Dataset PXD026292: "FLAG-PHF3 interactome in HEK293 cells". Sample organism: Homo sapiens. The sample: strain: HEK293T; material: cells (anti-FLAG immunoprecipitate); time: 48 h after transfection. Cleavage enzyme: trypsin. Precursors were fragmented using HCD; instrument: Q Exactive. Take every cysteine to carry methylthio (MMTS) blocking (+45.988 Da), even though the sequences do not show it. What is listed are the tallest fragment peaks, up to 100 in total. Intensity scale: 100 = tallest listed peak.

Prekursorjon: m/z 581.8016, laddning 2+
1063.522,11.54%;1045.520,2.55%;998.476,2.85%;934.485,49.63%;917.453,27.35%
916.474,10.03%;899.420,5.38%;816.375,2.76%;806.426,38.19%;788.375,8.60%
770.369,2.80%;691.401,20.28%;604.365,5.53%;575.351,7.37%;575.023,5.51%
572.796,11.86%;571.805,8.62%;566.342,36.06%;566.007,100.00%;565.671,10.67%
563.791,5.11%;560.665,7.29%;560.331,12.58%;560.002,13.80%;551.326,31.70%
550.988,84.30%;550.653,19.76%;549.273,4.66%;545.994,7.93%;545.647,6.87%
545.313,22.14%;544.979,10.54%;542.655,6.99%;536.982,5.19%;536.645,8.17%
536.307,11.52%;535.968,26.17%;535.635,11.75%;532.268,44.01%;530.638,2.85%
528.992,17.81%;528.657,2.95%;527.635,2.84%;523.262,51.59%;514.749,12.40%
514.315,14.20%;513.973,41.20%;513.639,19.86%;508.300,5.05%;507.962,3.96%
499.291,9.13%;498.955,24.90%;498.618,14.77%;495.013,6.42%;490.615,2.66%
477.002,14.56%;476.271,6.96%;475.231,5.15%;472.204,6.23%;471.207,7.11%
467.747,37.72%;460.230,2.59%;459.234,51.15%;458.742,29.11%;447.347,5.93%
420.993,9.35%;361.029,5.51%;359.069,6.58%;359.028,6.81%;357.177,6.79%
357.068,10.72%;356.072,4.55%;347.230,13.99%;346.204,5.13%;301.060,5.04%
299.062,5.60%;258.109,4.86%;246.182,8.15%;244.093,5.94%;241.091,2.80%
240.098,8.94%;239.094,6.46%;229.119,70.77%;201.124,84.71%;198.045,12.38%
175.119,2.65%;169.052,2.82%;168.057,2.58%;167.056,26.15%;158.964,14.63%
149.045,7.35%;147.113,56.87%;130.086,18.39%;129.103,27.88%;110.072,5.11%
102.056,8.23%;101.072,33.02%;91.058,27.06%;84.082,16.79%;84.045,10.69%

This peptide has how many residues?
10 residues.

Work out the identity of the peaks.
y1 +K at 147.113, y2 +V at 246.182, y3 +T at 347.230, y4 +E at 476.271, y5 +K at 604.365, y6 +S at 691.401, y6^2+ at 346.204, y7 +D at 806.426, y8 +Q at 934.485, y8^2+ at 467.747, y9 +E at 1063.522, y9^2+ at 532.268, b2 +VE at 229.119, b3 +Q at 357.177, b4 +D at 472.204, b7 +SKE at 816.375, y1-H2O at 129.103, y1-NH3 at 130.086, y8-H2O at 916.474, y8-NH3 at 917.453, y8-H2O^2+ at 458.742, y8-NH3^2+ at 459.234, y9-H2O at 1045.520, y9-H2O^2+ at 523.262, b8-H2O at 899.420, b9-H2O at 998.476, a2 at 201.124, a7 at 788.375, parent-H2O^2+ at 572.796, int(EQ-H2O) at 240.098, int(QD) at 244.093, int(EQ) at 258.109, immonium E-H2O at 84.045, immonium K-NH3 at 84.082, immonium Q at 101.072, immonium E at 102.056

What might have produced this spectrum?
VEQDSKETVK
Est. probability: 99%
Alternative assignments: n/a

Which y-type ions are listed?
y1, y2, y3, y4, y5, y6, y7, y8 and y9.

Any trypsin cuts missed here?
Yes, 1; the enzyme did not cut after K6.

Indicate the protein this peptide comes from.
PHD finger protein 3 (PHF3, Q92576), residues 318 to 327.